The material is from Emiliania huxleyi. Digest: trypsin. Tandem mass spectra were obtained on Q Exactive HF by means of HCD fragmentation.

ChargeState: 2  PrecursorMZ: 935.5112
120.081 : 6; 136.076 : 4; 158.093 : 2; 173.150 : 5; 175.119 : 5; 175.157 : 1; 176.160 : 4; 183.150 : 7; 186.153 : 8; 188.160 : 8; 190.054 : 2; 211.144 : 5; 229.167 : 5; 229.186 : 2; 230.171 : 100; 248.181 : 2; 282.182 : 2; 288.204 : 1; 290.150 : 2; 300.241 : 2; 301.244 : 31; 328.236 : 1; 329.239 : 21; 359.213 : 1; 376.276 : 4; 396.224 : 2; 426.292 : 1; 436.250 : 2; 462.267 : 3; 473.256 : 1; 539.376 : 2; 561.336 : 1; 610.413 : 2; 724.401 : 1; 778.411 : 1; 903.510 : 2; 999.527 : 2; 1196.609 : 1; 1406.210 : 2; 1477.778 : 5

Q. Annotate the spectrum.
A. y1 (175.12) | y2 (288.20) | y4 (462.27) | y5 (561.34) | y6 (724.40) | y8 (999.53) | b1 (329.24) | b2 (426.29) | b3 (539.38) | b4 (610.41) | y1-NH3 (158.09) | y10-CH4SO (1196.61) | b11-H2O (1477.78) | a1 (301.24) | prec-CH4SO(2+) (903.51) | int PLA (282.18) | int PLAN (396.22) | imm. F (120.08) | imm. Y (136.08) | tag ion (230.17)

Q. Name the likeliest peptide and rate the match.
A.
- [TMT6plex]-VPLANM[Oxidation]FQYVSSLR (very high)

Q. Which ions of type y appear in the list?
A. y1, y2, y4, y5, y6 and y8.

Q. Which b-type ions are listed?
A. b1, b2, b3 and b4.

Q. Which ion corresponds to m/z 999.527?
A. Ion y8 is the peak at m/z 999.527: the last 8 residues (FQYVSSLR), charge 1+.